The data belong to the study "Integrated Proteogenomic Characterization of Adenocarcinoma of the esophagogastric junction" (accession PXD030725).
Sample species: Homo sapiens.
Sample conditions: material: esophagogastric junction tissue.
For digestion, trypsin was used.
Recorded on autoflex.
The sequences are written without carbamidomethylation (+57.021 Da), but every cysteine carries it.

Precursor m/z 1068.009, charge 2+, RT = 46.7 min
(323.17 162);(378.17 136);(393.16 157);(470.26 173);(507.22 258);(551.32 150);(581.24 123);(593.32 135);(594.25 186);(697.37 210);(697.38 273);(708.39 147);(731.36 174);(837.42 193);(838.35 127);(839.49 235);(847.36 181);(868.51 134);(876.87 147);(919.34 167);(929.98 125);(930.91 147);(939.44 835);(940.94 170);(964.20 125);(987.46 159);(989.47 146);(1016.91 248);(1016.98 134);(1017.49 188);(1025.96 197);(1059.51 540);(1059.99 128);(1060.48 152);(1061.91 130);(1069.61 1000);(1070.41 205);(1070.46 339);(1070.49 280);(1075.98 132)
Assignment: unknown
Neutral mass: 2134.003 Da